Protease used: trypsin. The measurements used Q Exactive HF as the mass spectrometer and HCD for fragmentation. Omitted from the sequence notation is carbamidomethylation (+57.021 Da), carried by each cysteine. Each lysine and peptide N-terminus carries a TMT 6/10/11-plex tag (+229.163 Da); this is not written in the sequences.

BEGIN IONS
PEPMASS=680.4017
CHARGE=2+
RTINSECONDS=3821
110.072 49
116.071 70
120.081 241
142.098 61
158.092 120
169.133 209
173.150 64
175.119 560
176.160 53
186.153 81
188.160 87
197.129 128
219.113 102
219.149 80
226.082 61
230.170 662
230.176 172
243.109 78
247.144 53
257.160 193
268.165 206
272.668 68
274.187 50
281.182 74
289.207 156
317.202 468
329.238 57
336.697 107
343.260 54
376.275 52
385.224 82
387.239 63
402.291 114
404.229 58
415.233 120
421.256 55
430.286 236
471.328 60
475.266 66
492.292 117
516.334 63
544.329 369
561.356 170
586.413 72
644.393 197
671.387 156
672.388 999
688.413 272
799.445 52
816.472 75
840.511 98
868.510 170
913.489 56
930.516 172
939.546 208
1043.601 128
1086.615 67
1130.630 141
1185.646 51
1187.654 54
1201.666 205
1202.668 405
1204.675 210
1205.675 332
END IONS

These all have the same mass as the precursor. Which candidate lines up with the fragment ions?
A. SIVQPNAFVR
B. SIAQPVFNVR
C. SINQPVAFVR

Option C, SINQPVAFVR.

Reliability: very strong
Peak identities:
- 672.388: b_4
- 230.170: tag ion
- 175.119: y_1
- 317.202: b_1
- 544.329: b_3
- 688.413: y_6
- 120.081: Imm-F
- 430.286: b_2
- 169.133: int. PV-CO
- 939.546: b_7
- 268.165: int. PVA
- 644.393: a_4
- 257.160: y_2-NH3
- 930.516: y_8
- 868.510: b_6
- 289.207: a_1
- 197.129: int. PV
- 1043.601: y_9
- 158.092: y_1-NH3
- 415.233: int. PVAF
- 492.292: y_4
- 402.291: a_2
- 219.113: int. AF
- 840.511: a_6
- 219.149: int. FV-CO
- 243.109: int. NQ
- 816.472: y_7
- 1086.615: b_8
- 475.266: y_4-NH3
- 516.334: a_3
- 404.229: y_3-NH3
- 913.489: y_8-NH3
- 421.256: y_3
- 247.144: int. FV
- 799.445: y_7-NH3
- 274.187: y_2